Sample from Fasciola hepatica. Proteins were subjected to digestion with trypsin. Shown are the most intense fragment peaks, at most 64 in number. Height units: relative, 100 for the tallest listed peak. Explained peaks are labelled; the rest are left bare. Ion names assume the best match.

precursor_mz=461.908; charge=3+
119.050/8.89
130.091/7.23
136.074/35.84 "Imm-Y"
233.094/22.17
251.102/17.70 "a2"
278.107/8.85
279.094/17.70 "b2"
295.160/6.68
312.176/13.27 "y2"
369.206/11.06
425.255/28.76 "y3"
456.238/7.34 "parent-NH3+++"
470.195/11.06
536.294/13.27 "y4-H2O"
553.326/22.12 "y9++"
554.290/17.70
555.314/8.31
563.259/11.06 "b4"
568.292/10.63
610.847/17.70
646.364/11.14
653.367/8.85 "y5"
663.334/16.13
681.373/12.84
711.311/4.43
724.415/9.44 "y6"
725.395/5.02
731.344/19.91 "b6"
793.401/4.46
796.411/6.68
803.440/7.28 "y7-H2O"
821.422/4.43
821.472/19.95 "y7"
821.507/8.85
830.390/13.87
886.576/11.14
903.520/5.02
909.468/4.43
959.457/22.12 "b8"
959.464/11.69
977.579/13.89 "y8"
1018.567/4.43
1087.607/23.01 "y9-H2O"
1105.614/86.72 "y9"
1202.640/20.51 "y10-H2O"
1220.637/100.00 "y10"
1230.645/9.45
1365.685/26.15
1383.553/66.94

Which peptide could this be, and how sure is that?
YDQRPAVEIHR
Est. probability: 99%

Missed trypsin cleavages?
No missed cleavages.